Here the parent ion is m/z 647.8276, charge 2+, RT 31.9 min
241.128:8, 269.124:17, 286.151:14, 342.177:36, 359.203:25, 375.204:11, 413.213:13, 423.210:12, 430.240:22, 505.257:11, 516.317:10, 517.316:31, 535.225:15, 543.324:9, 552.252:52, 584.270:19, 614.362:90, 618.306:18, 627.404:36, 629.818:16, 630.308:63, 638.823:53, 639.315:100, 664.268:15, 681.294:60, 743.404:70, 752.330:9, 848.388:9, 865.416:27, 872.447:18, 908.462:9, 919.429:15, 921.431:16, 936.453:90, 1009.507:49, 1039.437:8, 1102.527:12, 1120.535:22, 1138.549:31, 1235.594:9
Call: RQ[+0.9840]HEEALAPSR, probability 99%
Mods: deamidation on Q2 | Elemental formula: C53H87N19O19 | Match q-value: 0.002 | Neutral mass: 1293.641 Da | Order not shown by the fragments: P9-S10
Peak annotations: 269.124: b2-NH3; 286.151: b2; 342.177: y3-NH3; 359.203: y3; 413.213: y4-NH3; 423.210: b3; 430.240: y4; 505.257: y9²⁺; 535.225: b4-NH3; 543.324: y5; 552.252: b4; 614.362: y6; 638.823: precursor-H2O²⁺; 639.315: precursor-NH3²⁺; 664.268: b5-NH3; 681.294: b5; 743.404: y7; 752.330: b6; 848.388: b7-NH3; 865.416: b7; 872.447: y8; 908.462: a8; 919.429: b8-NH3; 936.453: b8; 1009.507: y9; 1102.527: b10-H2O; 1120.535: b10; 1138.549: y10

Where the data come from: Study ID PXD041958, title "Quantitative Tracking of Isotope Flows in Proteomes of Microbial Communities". Recorded for this sample: organism: acid mine drainage microbial community; material: biofilm; time: time point 0; setting: laboratory bioreactor, 40 °C, aerobic. Digestion: trypsin. Spectra were recorded on LTQ Orbitrap Velos using CID fragmentation.